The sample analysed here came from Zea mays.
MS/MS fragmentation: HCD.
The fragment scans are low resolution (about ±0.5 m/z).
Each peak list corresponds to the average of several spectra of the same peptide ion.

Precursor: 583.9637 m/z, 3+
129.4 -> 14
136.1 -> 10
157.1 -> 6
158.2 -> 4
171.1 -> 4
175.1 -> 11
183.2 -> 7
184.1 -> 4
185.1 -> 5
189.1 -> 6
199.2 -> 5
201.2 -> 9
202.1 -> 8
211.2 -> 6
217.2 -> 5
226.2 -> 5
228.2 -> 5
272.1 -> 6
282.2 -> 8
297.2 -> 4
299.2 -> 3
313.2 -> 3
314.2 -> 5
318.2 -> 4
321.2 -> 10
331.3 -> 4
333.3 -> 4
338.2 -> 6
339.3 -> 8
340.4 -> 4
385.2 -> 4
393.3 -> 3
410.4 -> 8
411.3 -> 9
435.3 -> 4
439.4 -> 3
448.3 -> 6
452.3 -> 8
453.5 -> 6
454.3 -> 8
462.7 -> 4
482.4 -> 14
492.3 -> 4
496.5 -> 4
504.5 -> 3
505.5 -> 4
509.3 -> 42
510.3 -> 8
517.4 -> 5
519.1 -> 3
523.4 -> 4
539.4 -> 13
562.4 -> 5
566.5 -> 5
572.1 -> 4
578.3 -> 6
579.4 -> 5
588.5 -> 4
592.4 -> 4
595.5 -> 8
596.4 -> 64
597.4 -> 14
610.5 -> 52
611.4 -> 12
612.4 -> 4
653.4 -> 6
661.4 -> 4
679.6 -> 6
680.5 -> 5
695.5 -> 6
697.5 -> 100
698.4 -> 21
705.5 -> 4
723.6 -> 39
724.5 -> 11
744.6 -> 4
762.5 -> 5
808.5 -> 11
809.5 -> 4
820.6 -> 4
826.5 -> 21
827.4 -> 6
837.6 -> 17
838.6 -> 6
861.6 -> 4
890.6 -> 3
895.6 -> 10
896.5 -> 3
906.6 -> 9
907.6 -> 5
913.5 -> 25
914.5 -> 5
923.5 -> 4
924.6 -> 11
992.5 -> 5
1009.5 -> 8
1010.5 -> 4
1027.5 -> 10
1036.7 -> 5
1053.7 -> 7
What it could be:
1. KPLAEAINSETSGNYR (confidence 99%)
Modified residues: none; Elemental formula: C74H120N22O27; Bonds covered: 14 of 15
Fragment annotation: 136.1 immonium Y, 175.1 y1+, 226.2 b2+, 321.2 y2-NH3+ or b3-H2O+, 338.2 y2+, 339.3 b3+, 410.4 b4+, 435.3 y3-NH3+, 452.3 y3+, 492.3 y4-NH3+, 509.3 y4+, 510.3 y4+ 13C, 539.4 b5+, 592.4 b6-H2O+, 596.4 y5+, 597.4 y5+ 13C, 610.5 b6+, 611.4 b6+ 13C, 697.5 y6+, 698.4 y6+ 13C, 723.6 b7+, 724.5 b7+ 13C, 808.5 y7-H2O+, 809.5 y7-H2O+ 13C, 826.5 y7+, 827.4 y7+ 13C, 837.6 b8+, 838.6 b8+ 13C, 906.6 b9-H2O+, 913.5 y8+, 914.5 y8+ 13C, 924.6 b9+, 1027.5 y9+, 1053.7 b10+